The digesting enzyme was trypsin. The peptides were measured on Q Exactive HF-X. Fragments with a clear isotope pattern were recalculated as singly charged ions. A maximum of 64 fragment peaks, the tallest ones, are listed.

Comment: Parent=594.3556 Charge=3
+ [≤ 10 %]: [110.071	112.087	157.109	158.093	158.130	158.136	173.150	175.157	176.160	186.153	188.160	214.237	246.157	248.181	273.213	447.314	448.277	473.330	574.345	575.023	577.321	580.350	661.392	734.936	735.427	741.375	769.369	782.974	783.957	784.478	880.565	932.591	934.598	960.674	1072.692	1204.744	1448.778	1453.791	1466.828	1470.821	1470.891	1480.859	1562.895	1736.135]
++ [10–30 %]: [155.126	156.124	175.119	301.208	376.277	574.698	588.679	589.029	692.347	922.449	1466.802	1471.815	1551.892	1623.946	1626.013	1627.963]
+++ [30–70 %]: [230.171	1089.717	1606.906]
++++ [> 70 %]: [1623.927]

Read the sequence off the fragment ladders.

Charge 3+ and m/z 594.3556 put the neutral mass of the precursor at 1780.045 Da.

The y series goes from the C-terminus, and its starting value is water plus a proton (19.018):
y1 175.119: +156.101 = R
y2 246.157: +71.038 = A
y4 960.674: +714.517 = a gap consistent with K(+229.16) + K(+229.16)
y5 1089.717: +129.043 = E
y6 1204.744: +115.027 = D
y8 1480.859: +276.115 = a gap (could be E + F, in either order)
Final y -> MH+: 300.19 = A with the terminal +229.16

b ladder, read from the N-terminal end, beginning with a proton (1.007):
b1 301.208: +300.201 = A with the terminal +229.16
b2 448.277: +147.069 = F
b3 577.321: +129.044 = E
b4 692.347: +115.026 = D

That gives (+229.16)-AFEDE[714.517]AR; these steps do not settle the rest.

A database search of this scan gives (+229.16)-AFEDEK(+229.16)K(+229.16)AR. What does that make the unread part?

The gap of 714.517 is K(+229.16)K(+229.16), calculated 714.516.
The whole peptide comes to 1780.045 Da, against 1780.045 measured.

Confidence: 99%
Ions assigned: 230.17 -> cleaved tag; 1089.72 -> y5; 175.12 -> y1; 692.35 -> b4; 588.68 -> precursor-NH3 3+; 301.21 -> b1; 273.21 -> a1; 1480.86 -> y8; 960.67 -> y4; 1072.69 -> y5-NH3; 1204.74 -> y6; 577.32 -> b3; 112.09 -> imm(R-NH3); 246.16 -> y2; 448.28 -> b2; 157.11 -> y1-H2O; 158.09 -> y1-NH3